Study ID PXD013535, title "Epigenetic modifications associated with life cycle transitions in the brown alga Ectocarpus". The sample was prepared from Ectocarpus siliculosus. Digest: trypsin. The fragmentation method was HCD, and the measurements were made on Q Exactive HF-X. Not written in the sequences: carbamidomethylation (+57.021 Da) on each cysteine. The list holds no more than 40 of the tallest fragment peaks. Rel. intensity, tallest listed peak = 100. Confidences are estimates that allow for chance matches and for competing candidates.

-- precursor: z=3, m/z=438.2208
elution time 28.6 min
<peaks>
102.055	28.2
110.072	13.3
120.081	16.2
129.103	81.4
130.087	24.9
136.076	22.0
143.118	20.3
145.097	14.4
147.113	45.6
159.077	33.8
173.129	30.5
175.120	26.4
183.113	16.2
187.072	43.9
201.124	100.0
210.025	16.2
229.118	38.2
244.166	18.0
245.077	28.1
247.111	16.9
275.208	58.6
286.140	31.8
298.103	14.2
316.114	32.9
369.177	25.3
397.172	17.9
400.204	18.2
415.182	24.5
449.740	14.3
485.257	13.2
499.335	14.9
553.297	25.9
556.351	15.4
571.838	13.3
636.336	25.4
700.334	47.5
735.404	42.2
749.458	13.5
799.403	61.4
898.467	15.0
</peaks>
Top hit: VEDAVVM[Oxidation]YDKK
Chance of being right: 99%
Chemical formula: C57H93N13O20S
Share of listed intensity explained: 78%
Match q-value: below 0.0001
Protein: RNA-binding protein, putative (Esi_0208_0011, D7FQT7)
Residues: 201-211
Taxon: Ectocarpus siliculosus
Explained peaks: a2 201.12 | y1-H2O 129.10 | y6 799.40 | y2 275.21 | y5 700.33 | y1 147.11 | int DA 187.07 | y6-CH4SO 735.40 | b2 229.12 | int DA-CO 159.08 | int EDA 316.11 | int DAV 286.14 | E immonium 102.06 | int ED 245.08 | y4 553.30 | y5-CH4SO 636.34 | y1-NH3 130.09 | b4 415.18 | Y immonium 136.08 | y6²⁺ 400.20 | b4-H2O 397.17 | int VM[Oxidation] 247.11 | y7 898.47 | y7²⁺ 449.74 | int EDA-H2O 298.10 | y8²⁺ 485.26